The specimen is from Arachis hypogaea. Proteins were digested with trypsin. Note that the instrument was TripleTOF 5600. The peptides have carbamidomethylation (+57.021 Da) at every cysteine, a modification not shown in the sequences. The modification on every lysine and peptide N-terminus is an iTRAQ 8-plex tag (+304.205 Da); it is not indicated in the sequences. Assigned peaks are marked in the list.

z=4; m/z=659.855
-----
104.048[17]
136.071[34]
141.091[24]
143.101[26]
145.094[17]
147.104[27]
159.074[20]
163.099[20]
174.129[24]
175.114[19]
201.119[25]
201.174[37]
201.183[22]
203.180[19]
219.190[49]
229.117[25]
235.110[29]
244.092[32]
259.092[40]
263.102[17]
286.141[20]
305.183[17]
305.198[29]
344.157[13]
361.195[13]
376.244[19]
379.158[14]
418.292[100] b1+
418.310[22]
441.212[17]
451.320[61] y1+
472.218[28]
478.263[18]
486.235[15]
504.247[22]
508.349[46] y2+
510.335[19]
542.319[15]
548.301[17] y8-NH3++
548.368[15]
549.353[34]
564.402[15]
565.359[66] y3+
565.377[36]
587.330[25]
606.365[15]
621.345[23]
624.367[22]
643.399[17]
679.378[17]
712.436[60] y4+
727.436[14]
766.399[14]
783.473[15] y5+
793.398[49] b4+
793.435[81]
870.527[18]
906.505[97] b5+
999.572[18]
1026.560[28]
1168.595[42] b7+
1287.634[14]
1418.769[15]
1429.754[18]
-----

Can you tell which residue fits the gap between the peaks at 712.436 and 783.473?
The spacing comes out at 71.037. That corresponds to alanine (A), residue mass 71.037.

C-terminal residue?
Lysine, written K.

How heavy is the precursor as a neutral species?
2635.391 Da, from (m/z − 1.00728) × 4.

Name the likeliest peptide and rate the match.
{"IMEDLFDLDQLESAFGGK": "99%"}

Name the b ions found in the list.
b1, b4, b5 and b7.

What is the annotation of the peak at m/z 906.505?
m/z 906.505 corresponds to b5+, i.e. the first 5 residues (IMEDL), charge 1+.

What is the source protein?
CRAL-TRIO domain-containing protein (Ahy_A07g036330, A0A445CFX3), residues 225 to 242; the same sequence is also encoded elsewhere (other genes: 1).